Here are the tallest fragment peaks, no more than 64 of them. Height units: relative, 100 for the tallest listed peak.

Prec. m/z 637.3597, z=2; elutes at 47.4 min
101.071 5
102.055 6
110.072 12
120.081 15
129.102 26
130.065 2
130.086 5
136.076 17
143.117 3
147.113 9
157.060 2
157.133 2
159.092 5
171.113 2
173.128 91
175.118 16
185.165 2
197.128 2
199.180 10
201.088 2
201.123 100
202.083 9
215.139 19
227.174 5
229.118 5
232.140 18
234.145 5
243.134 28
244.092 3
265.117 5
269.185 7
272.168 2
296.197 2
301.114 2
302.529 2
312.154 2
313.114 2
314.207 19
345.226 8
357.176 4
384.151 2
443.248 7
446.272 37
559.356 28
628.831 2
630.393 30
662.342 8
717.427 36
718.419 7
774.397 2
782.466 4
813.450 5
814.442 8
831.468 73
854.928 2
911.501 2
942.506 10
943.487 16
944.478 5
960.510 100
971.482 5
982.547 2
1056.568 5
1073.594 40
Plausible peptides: {"SLLENSAITLGR": "uncertain", "SLIENSAITLGR": "uncertain"}
Measured neutral mass: 1272.705 Da
Fragment matches (top candidate): 175.118: y1; 232.140: y2; 345.226: y3; 446.272: y4; 559.356: y5; 630.393: y6; 717.427: y7; 831.468: y8; 960.510: y9; 1073.594: y10; 201.123: b2; 314.207: b3; 443.248: b4; 813.450: y8-H2O; 814.442: y8-NH3; 942.506: y9-H2O; 943.487: y9-NH3; 1056.568: y10-NH3; 296.197: b3-H2O; 173.128: a2; 143.117: int LG-CO; 171.113: int LG; 197.128: int IT-H2O; 199.180: int LL-CO; 202.083: int NS; 215.139: int IT; 227.174: int LL; 243.134: int LE; 244.092: int EN; 357.176: int LEN; 102.055: immonium E

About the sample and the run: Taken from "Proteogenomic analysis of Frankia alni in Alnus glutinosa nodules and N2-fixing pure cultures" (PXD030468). The sample: organism: Frankia alni; strain: ACN14a. Cleavage enzyme: trypsin. These spectra were measured on Q Exactive HF.